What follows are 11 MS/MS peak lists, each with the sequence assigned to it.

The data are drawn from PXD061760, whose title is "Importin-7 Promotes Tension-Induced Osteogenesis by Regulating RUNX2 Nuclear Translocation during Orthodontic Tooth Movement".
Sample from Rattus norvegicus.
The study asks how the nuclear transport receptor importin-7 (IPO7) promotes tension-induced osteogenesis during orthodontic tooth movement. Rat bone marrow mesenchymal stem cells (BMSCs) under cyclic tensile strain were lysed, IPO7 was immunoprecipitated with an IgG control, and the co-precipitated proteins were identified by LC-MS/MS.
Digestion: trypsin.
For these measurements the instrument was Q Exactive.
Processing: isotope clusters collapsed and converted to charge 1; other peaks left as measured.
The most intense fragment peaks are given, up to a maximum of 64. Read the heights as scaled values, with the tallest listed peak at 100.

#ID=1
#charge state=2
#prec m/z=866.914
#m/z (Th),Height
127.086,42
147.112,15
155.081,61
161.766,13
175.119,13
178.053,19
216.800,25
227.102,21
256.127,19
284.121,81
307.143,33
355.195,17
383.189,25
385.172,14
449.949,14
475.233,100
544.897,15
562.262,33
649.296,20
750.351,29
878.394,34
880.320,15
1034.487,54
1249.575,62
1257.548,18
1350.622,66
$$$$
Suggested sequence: GPEVTSQGVQTSSPAC[+57.0215]K (prob. 0.99)
Labelled peaks: y1 (147.112); y2 (307.143); y4 (475.233); y5 (562.262); y6 (649.296); y7 (750.351); y8 (878.394); y10 (1034.487); y12 (1249.575); y13 (1350.622); b2 (155.081); b3 (284.121); b4 (383.189); a2 (127.086); a3 (256.127); a4 (355.195); int. PE (227.102)

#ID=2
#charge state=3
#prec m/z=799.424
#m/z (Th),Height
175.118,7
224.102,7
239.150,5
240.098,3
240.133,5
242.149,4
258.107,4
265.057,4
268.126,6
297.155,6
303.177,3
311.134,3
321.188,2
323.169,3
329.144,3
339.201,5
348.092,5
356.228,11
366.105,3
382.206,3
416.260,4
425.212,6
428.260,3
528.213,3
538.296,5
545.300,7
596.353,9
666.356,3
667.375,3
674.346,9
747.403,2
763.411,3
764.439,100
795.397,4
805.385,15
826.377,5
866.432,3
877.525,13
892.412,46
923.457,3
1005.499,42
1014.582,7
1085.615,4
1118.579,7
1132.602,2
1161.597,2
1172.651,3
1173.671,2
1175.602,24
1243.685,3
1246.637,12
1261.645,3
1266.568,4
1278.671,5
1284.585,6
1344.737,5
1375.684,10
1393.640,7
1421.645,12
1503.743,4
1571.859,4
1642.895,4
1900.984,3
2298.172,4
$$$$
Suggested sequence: QKVPAQQLQEAGILSMEELQR (prob. 0.99)
Labelled peaks: y1 (175.118); y2 (303.177); y3 (416.260); y4 (545.300); y5 (674.346); y6 (805.385); y7 (892.412); y8 (1005.499); y9 (1118.579); y10 (1175.602); y11 (1246.637); y12 (1375.684); y13 (1503.743); b3 (356.228); b12 (1278.671); b2-H2O (239.150); b2-NH3 (240.133); b3-NH3 (339.201); b7-NH3 (763.411); b7-NH3²⁺ (382.206); b10-H2O (1132.602); b12-NH3 (1261.645); int. QE-H2O (240.098); int. QL (242.149); int. QE (258.107); int. PAQ (297.155); int. QEA-H2O (311.134); int. QEA (329.144); int. PAQQ (425.212); int. PAQQL (538.296); int. PAQQLQ (666.356)

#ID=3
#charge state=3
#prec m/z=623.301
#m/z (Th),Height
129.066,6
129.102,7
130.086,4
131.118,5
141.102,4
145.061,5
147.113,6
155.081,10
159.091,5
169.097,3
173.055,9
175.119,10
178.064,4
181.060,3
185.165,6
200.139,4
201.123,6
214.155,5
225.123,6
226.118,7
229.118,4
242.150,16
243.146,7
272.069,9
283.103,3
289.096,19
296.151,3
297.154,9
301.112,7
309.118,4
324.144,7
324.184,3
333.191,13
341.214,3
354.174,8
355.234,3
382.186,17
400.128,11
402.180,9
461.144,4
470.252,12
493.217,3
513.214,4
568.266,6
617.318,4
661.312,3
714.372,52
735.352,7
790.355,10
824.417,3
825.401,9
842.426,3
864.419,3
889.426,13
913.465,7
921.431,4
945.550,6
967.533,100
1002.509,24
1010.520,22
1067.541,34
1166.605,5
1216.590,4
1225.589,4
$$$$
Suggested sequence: GDQC[+57.0215]QLVGPAQPFHWK (prob. 0.99)
Labelled peaks: y1 (147.113); y2 (333.191); y3 (470.252); y4 (617.318); y5 (714.372); y6 (842.426); y7 (913.465); y8 (1010.520); y9 (1067.541); y10 (1166.605); b2 (173.055); b3 (301.112); b4 (461.144); y1-H2O (129.102); y1-NH3 (130.086); y6-NH3 (825.401); b3-H2O (283.103); a2 (145.061); int. GPA (226.118); int. PAQ (297.154); int. GPAQ (354.174); int. PFH (382.186); int. C[+57.0215]QL (402.180); int. PFHW (568.266); imm. W (159.091)

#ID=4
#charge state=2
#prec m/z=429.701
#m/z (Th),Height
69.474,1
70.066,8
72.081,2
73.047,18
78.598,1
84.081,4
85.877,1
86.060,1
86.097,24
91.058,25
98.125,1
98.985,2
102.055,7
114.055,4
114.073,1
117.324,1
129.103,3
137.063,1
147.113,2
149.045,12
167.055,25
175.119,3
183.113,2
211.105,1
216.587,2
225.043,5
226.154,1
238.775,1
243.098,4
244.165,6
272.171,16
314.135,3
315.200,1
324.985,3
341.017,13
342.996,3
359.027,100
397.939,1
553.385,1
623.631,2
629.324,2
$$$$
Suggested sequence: [+42.0106]-AEAASDPR (prob. 0.90)
Labelled peaks: y1 (175.119); y2 (272.171); b1 (114.055); b2 (243.098); b3 (314.135); a1 (86.060); imm. P (70.066); imm. E (102.055)

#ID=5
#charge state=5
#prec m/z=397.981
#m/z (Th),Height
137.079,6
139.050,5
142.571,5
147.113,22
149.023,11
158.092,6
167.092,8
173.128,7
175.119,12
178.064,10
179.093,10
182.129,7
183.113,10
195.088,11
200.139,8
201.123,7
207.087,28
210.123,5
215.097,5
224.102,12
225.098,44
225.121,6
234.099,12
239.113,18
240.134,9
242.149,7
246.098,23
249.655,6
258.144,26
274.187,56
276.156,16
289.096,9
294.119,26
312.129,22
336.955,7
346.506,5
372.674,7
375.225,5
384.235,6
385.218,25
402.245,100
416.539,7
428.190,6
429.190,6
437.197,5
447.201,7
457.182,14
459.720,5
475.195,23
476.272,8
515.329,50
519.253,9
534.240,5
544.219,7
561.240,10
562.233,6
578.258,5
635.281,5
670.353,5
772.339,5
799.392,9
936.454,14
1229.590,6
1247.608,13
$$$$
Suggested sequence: HSSYSC[+57.0215]QVTHEGHTVEK (prob. 0.99)
Labelled peaks: y1 (147.113); y2 (276.156); y3 (375.225); y4 (476.272); y6 (670.353); y7 (799.392); y8 (936.454); y9²⁺ (519.253); y9³⁺ (346.506); b2 (225.098); b3 (312.129); b4 (475.195); y2-H2O (258.144); y11-NH3 (1247.608); b2-H2O (207.087); b3-H2O (294.119); b4-H2O (457.182); b5-H2O (544.219); a4 (447.201)

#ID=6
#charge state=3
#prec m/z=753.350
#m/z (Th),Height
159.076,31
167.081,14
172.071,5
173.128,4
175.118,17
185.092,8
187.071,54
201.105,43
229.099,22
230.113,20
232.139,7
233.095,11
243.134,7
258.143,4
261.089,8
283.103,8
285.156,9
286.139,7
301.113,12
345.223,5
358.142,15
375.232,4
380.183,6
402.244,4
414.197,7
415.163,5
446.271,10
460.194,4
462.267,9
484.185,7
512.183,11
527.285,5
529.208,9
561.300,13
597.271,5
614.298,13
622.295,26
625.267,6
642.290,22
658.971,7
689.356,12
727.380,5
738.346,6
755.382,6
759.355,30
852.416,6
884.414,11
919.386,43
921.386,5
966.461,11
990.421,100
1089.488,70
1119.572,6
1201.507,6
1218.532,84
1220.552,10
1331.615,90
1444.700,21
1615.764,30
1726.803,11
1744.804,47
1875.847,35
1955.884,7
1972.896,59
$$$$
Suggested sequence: GEVPMEGNLLEVAC[+57.0215]HC[+57.0215]SSLR (prob. 0.99)
Labelled peaks: y1 (175.118); y3 (375.232); y4 (462.267); y5 (622.295); y6 (759.355); y6²⁺ (380.183); y7 (919.386); y7²⁺ (460.194); y8 (990.421); y9 (1089.488); y10 (1218.532); y11 (1331.615); y12 (1444.700); y14 (1615.764); y15 (1744.804); y16 (1875.847); y17 (1972.896); b2 (187.071); b3 (286.139); y10-NH3 (1201.507); y15-H2O (1726.803); y17-NH3 (1955.884); b6-H2O (625.267); a2 (159.076); a3 (258.143); int. GN (172.071); int. PM-CO (201.105); int. PM (229.099); int. ME-CO (233.095); int. LE (243.134); int. ME (261.089); int. EGN-H2O (283.103); int. GNL (285.156); int. EGN (301.113); int. PME (358.142); int. EGNL (414.197); int. PMEG (415.163); int. PMEGN (529.208); int. PMEGNL (642.290)

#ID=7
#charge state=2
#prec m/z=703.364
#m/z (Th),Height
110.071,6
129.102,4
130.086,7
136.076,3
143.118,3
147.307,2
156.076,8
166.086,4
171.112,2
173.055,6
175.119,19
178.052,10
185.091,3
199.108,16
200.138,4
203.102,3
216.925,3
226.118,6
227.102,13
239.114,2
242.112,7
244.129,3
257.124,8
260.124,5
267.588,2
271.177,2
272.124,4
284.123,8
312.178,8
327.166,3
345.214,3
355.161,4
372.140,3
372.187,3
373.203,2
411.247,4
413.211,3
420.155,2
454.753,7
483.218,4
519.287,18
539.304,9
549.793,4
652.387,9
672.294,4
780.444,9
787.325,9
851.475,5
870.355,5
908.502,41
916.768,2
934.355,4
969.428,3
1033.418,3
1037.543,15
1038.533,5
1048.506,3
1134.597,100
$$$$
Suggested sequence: DGVPEGAQLQVHR (prob. 0.99)
Labelled peaks: y1 (175.119); y2 (312.178); y3 (411.247); y4 (539.304); y5 (652.387); y6 (780.444); y7 (851.475); y8 (908.502); y8²⁺ (454.753); y9 (1037.543); y10 (1134.597); b2 (173.055); b3 (272.124); a3 (244.129); int. PE-CO (199.108); int. PE (227.102); int. GAQ (257.124); int. PEG (284.123); int. PEGA (355.161); int. PEGAQ (483.218); imm. H (110.071)

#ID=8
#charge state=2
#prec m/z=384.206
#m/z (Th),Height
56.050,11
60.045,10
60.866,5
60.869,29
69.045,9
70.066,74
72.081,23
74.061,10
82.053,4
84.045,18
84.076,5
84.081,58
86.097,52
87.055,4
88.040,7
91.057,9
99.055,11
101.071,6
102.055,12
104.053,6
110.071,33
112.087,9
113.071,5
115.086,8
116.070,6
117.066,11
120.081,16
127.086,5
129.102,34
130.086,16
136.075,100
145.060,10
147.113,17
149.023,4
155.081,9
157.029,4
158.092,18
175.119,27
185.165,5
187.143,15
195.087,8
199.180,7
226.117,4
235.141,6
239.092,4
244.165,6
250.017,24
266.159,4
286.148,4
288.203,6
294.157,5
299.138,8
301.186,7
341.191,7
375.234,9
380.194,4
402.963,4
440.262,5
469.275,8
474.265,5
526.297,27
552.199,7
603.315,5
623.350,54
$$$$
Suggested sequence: GSPGPAGPK (prob. 0.99)
Labelled peaks: y1 (147.113); y2 (244.165); y3 (301.186); y5 (469.275); y5²⁺ (235.141); y6 (526.297); y7 (623.350); b2 (145.060); y1-H2O (129.102); y1-NH3 (130.086); a2 (117.066); int. GPA (226.117); int. PGPAG (380.194); imm. S (60.045); imm. P (70.066); imm. K-NH3 (84.081)

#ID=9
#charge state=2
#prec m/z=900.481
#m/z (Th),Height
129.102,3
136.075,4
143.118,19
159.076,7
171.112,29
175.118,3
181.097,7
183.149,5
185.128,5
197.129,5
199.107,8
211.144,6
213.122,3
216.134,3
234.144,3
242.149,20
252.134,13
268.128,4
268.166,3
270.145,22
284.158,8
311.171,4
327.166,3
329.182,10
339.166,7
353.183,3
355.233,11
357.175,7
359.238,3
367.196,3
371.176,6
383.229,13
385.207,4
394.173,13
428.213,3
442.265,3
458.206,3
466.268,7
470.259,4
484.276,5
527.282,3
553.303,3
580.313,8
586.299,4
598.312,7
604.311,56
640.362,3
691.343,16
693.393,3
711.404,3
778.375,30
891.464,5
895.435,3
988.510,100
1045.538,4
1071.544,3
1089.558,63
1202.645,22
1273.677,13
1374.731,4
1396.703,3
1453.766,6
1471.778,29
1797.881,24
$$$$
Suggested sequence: GLASPTAITPISSPLC[+57.0215]SK (prob. 0.99)
Labelled peaks: y2 (234.144); y3 (394.173); y5 (604.311); y6 (691.343); y7 (778.375); y8 (891.464); y9 (988.510); y10 (1089.558); y11 (1202.645); y12 (1273.677); y13 (1374.731); y14 (1471.778); b2 (171.112); b3 (242.149); b4 (329.182); b6 (527.282); b7 (598.312); b8 (711.404); y1-H2O (129.102); y2-H2O (216.134); y5-H2O (586.299); y10-H2O (1071.544); y14-H2O (1453.766); b4-H2O (311.171); b7-H2O (580.313); b8-H2O (693.393); a2 (143.118); int. AS (159.076); int. PT-H2O (181.097); int. PI-CO (183.149); int. LA (185.128); int. PT (199.107); int. PI (211.144); int. PTA-H2O (252.134); int. PTA (270.145); int. ASPT (357.175); int. PLC[+57.0215] (371.176); int. PTAI (383.229); int. PISS (385.207); int. SPLC[+57.0215] (458.206); int. PTAIT (484.276)

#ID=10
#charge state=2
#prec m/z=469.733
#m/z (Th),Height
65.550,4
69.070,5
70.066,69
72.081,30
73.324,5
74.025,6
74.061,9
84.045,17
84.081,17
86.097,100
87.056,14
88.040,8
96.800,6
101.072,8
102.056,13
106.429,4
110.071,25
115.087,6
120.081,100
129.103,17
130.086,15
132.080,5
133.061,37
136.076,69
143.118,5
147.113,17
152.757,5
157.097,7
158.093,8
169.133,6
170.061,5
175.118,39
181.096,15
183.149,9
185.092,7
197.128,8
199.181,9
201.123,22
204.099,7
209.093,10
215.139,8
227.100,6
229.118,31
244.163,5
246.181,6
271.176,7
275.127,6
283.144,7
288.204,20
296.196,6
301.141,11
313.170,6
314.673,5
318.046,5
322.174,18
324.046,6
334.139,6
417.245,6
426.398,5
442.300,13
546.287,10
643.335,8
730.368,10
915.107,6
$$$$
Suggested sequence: [-17.0265]-QPSPEELR (prob. 0.99)
Labelled peaks: y1 (175.118); y2 (288.204); y3 (417.245); y4 (546.287); y5 (643.335); y5²⁺ (322.174); y6 (730.368); b2 (209.093); y1-NH3 (158.093); y2-NH3 (271.176); y5-H2O²⁺ (313.170); a1 (84.045); a2 (181.096); imm. P (70.066); imm. L/I (86.097); imm. Q (101.072); imm. E (102.056)

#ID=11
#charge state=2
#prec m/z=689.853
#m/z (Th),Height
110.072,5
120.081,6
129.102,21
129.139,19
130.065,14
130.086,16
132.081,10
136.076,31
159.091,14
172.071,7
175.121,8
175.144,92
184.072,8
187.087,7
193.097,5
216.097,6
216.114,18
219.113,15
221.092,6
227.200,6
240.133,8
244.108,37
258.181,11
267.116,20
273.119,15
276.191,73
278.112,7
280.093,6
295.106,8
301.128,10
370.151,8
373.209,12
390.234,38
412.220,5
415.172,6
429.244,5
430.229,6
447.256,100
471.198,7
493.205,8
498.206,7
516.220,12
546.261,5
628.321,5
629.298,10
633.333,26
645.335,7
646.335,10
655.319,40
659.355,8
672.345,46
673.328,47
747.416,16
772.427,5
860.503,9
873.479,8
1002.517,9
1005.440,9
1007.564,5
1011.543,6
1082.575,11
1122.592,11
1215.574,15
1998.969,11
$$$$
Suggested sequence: GYGVETLLEQNR (prob. 0.90)
Labelled peaks: y1 (175.121); y4 (546.261); y5 (659.355); y6 (772.427); y7 (873.479); y8 (1002.517); b2 (221.092); b3 (278.112); a2 (193.097); imm. Y (136.076)